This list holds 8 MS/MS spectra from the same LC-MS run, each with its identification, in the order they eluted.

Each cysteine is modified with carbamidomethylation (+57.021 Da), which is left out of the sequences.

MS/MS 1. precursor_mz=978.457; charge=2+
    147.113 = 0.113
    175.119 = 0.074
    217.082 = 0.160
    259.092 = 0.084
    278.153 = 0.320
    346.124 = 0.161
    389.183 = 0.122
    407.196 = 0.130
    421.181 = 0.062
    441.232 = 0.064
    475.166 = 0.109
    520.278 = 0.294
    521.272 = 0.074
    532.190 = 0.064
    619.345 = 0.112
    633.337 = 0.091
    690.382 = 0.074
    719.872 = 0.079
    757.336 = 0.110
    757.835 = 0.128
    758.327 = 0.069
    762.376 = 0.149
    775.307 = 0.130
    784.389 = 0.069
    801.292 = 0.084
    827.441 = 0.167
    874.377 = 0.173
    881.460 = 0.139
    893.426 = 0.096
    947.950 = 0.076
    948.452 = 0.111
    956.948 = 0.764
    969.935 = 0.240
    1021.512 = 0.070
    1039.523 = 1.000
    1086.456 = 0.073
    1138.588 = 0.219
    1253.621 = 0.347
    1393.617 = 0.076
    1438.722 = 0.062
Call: [Carbamyl]-TDEEGKDVPDHAVLEMK
Match probability: 95%
Could also be: TDEEGK[Carbamyl]DVPDHAVLEMK [5%]
Localization is not certain.
Modified residues: carbamylation on the N-terminus
Calculated mass: 1954.8942 Da
Cleavages seen: 12 of 16
What each peak is (top candidate): 147.113: y1, 278.153: y2, 407.196: y3, 520.278: y4, 619.345: y5, 690.382: y6, 827.441: y7, 1039.523: y9, 1138.588: y10, 1253.621: y11, 1438.722: y13, 719.872: y13 2+, 784.389: y14 2+, 389.183: y3-H2O, 1021.512: y9-H2O, 801.292: b7-NH3, 969.935: parent-NH3 2+, 259.092: internal-EE, 421.181: internal-PDHA, 633.337: internal-PDHAVL

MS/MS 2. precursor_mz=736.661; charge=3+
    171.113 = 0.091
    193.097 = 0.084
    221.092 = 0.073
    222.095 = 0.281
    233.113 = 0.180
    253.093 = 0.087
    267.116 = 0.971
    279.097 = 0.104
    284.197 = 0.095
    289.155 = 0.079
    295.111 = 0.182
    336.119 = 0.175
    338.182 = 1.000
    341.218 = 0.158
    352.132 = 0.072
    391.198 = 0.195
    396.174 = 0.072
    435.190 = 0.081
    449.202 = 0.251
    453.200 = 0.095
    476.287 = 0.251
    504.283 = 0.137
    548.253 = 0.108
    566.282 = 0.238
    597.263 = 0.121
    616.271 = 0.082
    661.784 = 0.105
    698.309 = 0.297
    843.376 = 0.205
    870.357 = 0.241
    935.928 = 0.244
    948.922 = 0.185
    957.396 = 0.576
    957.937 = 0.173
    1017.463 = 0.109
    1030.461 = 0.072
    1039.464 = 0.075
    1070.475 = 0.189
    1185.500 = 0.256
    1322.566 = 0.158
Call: [Carbamyl]-MYGKSLYHDISGDTSGDYR
Match probability: 99%
Could also be: none
Modified residues: carbamylation on the N-terminus
Calculated mass: 2206.9589 Da
Cleavages seen: 11 of 18
What each peak is: 338.182: y2, 597.263: y5, 698.309: y6, 870.357: y8, 957.396: y9, 1070.475: y10, 1185.500: y11, 1322.566: y12, 661.784: y12 2+, 843.376: y15 2+, 935.928: y17 2+, 1017.463: y18 2+, 193.097: internal-YG-CO, 221.092: internal-YG, 253.093: internal-HD, 279.097: internal-DY, 336.119: internal-GDY

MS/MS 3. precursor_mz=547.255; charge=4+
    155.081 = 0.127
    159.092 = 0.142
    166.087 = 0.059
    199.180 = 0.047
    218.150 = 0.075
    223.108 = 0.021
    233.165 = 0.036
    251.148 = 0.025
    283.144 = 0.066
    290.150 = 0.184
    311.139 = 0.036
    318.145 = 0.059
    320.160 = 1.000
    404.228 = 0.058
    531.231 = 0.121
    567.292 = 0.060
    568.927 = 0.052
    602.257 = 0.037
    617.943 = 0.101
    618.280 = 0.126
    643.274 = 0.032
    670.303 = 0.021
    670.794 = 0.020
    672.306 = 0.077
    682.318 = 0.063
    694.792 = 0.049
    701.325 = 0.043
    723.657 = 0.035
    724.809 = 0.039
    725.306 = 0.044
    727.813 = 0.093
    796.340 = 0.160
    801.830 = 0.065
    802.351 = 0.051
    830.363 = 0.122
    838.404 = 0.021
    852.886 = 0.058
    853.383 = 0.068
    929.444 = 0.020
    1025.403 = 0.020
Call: [Carbamyl]-KYFLHDDRDDGVDYWAK
Match probability: 99%
Could also be: none
Modified residues: carbamylation on the N-terminus
Calculated mass: 2184.9865 Da
Cleavages seen: 11 of 16
What each peak is: 218.150: y2, 404.228: y3, 567.292: y4, 682.318: y5, 838.404: y7, 670.303: y11 2+, 727.813: y12 2+, 796.340: y13 2+, 531.231: y13 3+, 852.886: y14 2+, 568.927: y14 3+, 617.943: y15 3+, 672.306: y16 3+, 283.144: b6 3+, 318.145: b2-NH3, 694.792: b11-NH3 2+, 159.092: imm. W, 618.280: y15 3+ 13C, 853.383: y14 2+ 13C

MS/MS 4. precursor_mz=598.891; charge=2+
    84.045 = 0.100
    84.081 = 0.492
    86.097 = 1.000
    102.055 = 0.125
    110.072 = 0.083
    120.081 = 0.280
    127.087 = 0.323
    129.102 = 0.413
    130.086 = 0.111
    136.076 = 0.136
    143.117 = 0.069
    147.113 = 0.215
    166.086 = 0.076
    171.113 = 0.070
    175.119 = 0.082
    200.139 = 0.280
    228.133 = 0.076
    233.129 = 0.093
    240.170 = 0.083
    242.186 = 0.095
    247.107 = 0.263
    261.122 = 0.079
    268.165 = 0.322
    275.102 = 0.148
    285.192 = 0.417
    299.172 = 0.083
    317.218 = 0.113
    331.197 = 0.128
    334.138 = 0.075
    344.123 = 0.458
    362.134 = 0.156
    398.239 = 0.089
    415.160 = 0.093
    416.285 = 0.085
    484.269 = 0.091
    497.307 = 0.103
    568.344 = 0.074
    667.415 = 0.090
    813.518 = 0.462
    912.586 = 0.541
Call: [Carbamyl]-LKVGLQVVAVK
Match probability: 98%
Could also be: none
Modified residues: carbamylation on the N-terminus
Calculated mass: 1195.7652 Da
Cleavages seen: 5 of 10
What each peak is: 147.113: y1, 317.218: y3, 416.285: y4, 813.518: y8, 912.586: y9, 285.192: b2, 130.086: y1-NH3, 268.165: b2-NH3, 129.102: a1, 143.117: internal-GL-CO, 171.113: internal-GL, 200.139: internal-QV-CO, 228.133: internal-QV, 299.172: internal-GLQ, 398.239: internal-VGLQ, 84.045: imm. Q-NH3, 84.081: imm. K-NH3, 86.097: imm. L/I

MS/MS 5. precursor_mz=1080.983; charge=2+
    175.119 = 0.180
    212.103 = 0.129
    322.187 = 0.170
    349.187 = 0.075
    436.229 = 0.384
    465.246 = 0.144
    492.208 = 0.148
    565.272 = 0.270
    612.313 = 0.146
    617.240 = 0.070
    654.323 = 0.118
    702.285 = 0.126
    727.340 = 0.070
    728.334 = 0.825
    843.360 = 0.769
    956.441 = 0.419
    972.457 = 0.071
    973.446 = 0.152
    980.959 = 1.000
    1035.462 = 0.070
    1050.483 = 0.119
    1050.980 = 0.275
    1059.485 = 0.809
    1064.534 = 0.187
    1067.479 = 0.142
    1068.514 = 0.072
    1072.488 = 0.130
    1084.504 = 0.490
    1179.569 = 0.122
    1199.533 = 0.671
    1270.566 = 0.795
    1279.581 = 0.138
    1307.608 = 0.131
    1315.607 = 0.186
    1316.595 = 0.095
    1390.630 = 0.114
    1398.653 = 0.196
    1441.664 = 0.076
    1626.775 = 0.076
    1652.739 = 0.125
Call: [Carbamyl]-ATGFDGGNKADQLDYENFR
Match probability: 95%
Could also be: none
Modified residues: carbamylation on the N-terminus
Calculated mass: 2159.9508 Da
Cleavages seen: 12 of 18
What each peak is: 175.119: y1, 322.187: y2, 436.229: y3, 565.272: y4, 728.334: y5, 843.360: y6, 956.441: y7, 1084.504: y8, 1199.533: y9, 1270.566: y10, 1398.653: y11, 973.446: y17 2+, 1067.479: y8-NH3

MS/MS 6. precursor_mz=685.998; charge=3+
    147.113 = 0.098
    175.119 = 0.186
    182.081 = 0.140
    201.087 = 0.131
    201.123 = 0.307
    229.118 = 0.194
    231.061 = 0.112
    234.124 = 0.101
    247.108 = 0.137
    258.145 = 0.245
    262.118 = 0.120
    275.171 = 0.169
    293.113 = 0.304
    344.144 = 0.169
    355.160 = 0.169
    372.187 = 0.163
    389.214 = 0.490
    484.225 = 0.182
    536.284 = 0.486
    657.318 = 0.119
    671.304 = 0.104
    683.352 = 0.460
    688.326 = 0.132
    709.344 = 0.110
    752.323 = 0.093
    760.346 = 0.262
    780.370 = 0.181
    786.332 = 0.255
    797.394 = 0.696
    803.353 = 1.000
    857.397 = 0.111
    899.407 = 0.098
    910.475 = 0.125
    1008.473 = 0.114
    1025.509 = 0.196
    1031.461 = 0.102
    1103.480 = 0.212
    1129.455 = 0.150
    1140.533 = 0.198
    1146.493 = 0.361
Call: [Carbamyl]-KKDASDDLDDLNFFNQK
Match probability: 90%
Could also be: none
Modified residues: carbamylation on the N-terminus
Calculated mass: 2054.9545 Da
Cleavages seen: 11 of 16
What each peak is: 147.113: y1, 275.171: y2, 389.214: y3, 536.284: y4, 683.352: y5, 797.394: y6, 910.475: y7, 1025.509: y8, 1140.533: y9, 688.326: b6, 803.353: b7, 1031.461: b9, 1146.493: b10, 258.145: y2-NH3, 372.187: y3-NH3, 780.370: y6-NH3, 1008.473: y8-NH3, 671.304: b6-NH3, 786.332: b7-NH3, 899.407: b8-NH3, 1129.455: b10-NH3, 201.123: internal-DL-CO, 229.118: internal-DL, 231.061: internal-DD, 234.124: internal-NF-CO, 262.118: internal-NF, 344.144: internal-DDL

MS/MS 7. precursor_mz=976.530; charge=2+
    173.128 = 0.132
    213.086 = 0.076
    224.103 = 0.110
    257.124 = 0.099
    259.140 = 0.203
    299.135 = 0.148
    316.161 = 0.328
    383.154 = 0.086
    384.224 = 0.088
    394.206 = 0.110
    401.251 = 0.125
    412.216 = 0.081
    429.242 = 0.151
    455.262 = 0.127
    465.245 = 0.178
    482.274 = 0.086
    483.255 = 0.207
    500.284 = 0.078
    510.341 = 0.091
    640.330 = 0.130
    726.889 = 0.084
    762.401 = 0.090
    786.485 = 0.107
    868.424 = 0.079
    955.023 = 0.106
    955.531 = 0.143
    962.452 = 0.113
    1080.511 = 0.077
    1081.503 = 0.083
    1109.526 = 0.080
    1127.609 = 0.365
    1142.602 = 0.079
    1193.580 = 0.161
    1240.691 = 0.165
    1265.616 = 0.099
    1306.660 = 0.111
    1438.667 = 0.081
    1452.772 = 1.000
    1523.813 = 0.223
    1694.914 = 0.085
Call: [Carbamyl]-SKGLAPDLPEDLYHLIK
Match probability: 99%
Could also be: none
Modified residues: carbamylation on the N-terminus
Calculated mass: 1951.0415 Da
Cleavages seen: 9 of 16
What each peak is: 510.341: y4, 786.485: y6, 1127.609: y9, 1240.691: y10, 1452.772: y12, 726.889: y12 2+, 1523.813: y13, 762.401: y13 2+, 259.140: b2, 316.161: b3, 429.242: b4, 500.284: b5, 640.330: b12 2+, 299.135: b3-NH3, 412.216: b4-NH3, 482.274: b5-H2O, 483.255: b5-NH3, 401.251: a4, 213.086: internal-PD

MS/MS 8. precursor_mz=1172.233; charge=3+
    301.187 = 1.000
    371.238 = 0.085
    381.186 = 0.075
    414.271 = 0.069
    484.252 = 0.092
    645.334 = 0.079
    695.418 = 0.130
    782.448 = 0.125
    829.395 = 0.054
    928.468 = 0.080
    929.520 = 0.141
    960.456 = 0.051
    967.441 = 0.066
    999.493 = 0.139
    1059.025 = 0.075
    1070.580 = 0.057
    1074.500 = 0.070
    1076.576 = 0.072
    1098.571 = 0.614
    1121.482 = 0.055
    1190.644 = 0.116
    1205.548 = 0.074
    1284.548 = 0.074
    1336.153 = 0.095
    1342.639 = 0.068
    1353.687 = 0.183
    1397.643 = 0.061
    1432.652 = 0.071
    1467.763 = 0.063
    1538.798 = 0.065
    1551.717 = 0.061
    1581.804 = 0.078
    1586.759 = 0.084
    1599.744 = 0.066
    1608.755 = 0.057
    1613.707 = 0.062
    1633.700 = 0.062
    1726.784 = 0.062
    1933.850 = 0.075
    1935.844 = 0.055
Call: KDHPFGFVAVPTK[Carbamyl]NPDGTMNLMNWECAIPGK
Match probability: 90%
Could also be: none
Modified residues: carbamylation on K13
Calculated mass: 3513.6632 Da
Cleavages seen: 14 of 30
What each peak is: 301.187: y3, 414.271: y4, 645.334: y6, 960.456: y8, 1074.500: y9, 1205.548: y10, 1432.652: y12, 1933.850: y17, 967.441: y17 2+, 381.186: b3, 829.395: b7, 928.468: b8, 999.493: b9, 1098.571: b10, 1467.763: b13, 1581.804: b14, 1070.580: a10, 484.252: internal-PTK[Carbamyl]N

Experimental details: Sample source (organism): Homo sapiens. Proteins were proteolysed with trypsin. The spectra were recorded with HCD fragmentation.